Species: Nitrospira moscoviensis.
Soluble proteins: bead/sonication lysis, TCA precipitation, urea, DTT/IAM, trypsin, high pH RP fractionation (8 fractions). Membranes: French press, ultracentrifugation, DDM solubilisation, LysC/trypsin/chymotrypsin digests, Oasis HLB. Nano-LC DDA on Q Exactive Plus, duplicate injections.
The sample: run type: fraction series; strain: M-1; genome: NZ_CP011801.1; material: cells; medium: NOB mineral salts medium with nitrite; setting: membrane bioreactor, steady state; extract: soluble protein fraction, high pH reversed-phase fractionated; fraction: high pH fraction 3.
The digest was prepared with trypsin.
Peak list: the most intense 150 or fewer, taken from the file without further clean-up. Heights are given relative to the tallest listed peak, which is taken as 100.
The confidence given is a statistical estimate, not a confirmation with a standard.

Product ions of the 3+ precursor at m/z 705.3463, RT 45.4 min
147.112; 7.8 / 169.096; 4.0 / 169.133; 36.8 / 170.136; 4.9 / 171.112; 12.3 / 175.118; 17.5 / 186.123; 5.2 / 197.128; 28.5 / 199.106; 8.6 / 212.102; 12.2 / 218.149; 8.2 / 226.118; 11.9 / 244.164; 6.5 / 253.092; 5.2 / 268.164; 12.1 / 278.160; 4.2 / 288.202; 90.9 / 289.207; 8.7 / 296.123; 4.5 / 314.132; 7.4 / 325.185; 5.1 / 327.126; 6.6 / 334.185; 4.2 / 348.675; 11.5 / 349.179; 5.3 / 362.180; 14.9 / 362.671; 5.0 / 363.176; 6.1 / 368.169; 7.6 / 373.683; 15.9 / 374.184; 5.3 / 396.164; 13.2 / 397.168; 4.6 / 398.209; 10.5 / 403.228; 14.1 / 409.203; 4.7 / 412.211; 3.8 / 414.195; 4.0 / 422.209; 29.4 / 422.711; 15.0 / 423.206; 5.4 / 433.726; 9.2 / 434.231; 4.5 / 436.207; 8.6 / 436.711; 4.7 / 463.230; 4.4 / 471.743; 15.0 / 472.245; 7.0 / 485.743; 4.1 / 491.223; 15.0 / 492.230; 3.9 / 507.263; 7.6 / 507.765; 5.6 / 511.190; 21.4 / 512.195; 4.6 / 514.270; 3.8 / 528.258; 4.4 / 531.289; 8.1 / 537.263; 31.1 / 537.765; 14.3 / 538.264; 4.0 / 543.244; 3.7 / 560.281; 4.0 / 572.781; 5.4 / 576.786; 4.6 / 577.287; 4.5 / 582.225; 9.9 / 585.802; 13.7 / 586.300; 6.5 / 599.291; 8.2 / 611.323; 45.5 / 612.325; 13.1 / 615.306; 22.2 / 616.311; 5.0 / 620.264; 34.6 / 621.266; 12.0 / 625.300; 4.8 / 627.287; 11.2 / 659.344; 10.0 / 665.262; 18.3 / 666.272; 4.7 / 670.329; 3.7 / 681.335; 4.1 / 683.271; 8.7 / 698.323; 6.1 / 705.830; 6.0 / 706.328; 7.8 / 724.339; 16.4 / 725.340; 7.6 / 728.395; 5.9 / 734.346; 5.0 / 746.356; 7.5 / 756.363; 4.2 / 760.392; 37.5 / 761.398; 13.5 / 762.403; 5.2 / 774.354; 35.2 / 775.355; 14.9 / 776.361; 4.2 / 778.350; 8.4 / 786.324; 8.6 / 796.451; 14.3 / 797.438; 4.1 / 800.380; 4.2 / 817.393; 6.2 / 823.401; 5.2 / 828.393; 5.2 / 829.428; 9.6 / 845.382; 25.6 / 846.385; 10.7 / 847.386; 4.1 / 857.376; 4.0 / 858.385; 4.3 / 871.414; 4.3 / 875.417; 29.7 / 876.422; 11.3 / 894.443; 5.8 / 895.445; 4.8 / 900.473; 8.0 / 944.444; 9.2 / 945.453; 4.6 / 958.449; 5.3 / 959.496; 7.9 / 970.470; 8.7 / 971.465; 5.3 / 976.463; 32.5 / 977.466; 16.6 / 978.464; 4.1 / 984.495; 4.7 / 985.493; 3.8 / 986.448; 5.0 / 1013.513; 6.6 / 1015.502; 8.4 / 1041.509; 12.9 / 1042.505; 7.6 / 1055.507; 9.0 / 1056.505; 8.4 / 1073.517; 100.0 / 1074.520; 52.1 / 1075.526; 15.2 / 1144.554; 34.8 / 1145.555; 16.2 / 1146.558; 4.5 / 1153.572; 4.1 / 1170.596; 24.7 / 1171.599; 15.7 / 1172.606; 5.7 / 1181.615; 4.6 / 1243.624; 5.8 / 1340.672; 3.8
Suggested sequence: (pyro)-QLHEEPQVPNYGKPGQGPR
ID confidence: secure
Elemental formula: C93H140N28O29
Error: -8.0 ppm
Share of listed intensity explained: 21%
Cleavages seen: 9 of 18
Source protein: Methionine aminopeptidase (map, A0A0K2G9K7)
Species: Nitrospira moscoviensis
Stretches of unproven order: Q1-H3, P6-Q7, P9-N10, Y11-K13, G15-P18
Assignments: 175.12 -> y1; 197.13 -> a2; 325.19 -> int PQV; 334.19 -> a3; 362.18 -> b3; 463.23 -> a4; 471.74 -> y9-NH3++; 472.25 -> y9-NH3++ M+1; 491.22 -> b4; 492.23 -> b4 M+1; 514.27 -> y5; 560.28 -> int PNYGK; 585.80 -> y11++; 586.30 -> y11++ M+1; 611.32 -> y6; 612.33 -> y6 M+1; 620.26 -> b5; 621.27 -> b5 M+1; 845.38 -> b7; 846.39 -> b7 M+1; 847.39 -> b7 M+2; 944.44 -> b8; 945.45 -> b8 M+1; 959.50 -> y9; 970.47 -> b18++; 1153.57 -> y11-NH3; 1170.60 -> y11; 1171.60 -> y11 M+1; 1172.61 -> y11 M+2